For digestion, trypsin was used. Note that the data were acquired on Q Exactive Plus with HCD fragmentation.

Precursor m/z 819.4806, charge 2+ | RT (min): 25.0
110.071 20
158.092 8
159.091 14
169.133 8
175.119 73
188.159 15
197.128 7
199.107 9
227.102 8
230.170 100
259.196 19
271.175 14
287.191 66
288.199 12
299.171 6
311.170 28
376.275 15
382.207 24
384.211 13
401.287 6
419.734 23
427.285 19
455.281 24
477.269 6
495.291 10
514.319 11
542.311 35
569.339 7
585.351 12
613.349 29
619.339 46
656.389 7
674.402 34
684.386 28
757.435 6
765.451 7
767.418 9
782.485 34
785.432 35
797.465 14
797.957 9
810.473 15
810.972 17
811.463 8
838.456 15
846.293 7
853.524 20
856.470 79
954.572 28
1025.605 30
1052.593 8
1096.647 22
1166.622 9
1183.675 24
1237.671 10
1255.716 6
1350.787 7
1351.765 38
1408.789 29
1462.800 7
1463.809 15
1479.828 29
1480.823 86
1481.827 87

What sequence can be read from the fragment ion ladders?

The precursor, m/z 819.4806 with charge state 2+, has neutral mass 1636.947 Da.

From the C-terminus, the y series, with water plus one proton (19.018) as its origin:
y1 175.119: +156.101 = R
y2 288.199: +113.080 = L/I
y3 401.287: +113.088 = L/I
y(n) 782.485: +381.198 = a gap (residues unknown)
y(n) 853.524: +71.039 = A
y(n) 954.572: +101.048 = T
y(n) 1025.605: +71.033 = A
y(n) 1096.647: +71.042 = A
y(n) 1183.675: +87.028 = S
y(n) 1351.765: +168.090 = maybe A + P; order not shown
Subtracting the last y ion from MH+: 286.19 = G with the terminal +229.16

For the b series, read from the N-terminus and start from a proton (1.007):
b1 287.191: +286.184 = G with the terminal +229.16
b3 455.281: +168.090 = maybe A + P; order not shown
b4 542.311: +87.030 = S
b5 613.349: +71.038 = A
b6 684.386: +71.037 = A
b7 785.432: +101.046 = T
b8 856.470: +71.038 = A
b10 1052.593: +196.123 = maybe P + V; order not shown
b12 1237.671: +185.078 = maybe A + N, or G + Q; order not shown
Remaining mass between the last b ion and MH+ - H2O: 382.27 = a gap (residues unknown)

Combined: (+229.16)-G<gap 168.090>SAATA<gap 196.123><gap 185.078>LLR. These steps give only the mass of each gap. Leu and Ile weigh the same, so both are written L.

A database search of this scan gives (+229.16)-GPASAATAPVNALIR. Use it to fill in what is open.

PA accounts for the 168.090 gap (calc. 168.090).
PV accounts for the 196.123 gap (calc. 196.121).
NA accounts for the 185.078 gap (calc. 185.080).
Calculated mass 1636.946 Da; observed 1636.947 Da.

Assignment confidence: near certain
Matched peaks:
cleaved tag 230.170
b8 856.470
y1 175.119
b1 287.191
y14 1351.765
b4 542.311
b7 785.432
y7 782.485
y10 1025.605
b5 613.349
internal PVN 311.170
y9 954.572
b6 684.386
internal APVN 382.207
b3 455.281
y12 1183.675
y11 1096.647
y8 853.524
a3 427.285
a1 259.196
p-NH3++ 810.972
p-H2O++ 810.473
b8-H2O 838.456
y2-NH3 271.175
y2 288.199
a5 585.351
a4 514.319
b12 1237.671
internal PVNAL 495.291
b7-H2O 767.418
b10 1052.593
y1-NH3 158.092
internal PV-CO 169.133
a6 656.389
y5-NH3 569.339
internal PV 197.128
internal NAL 299.171
y3 401.287
a7 757.435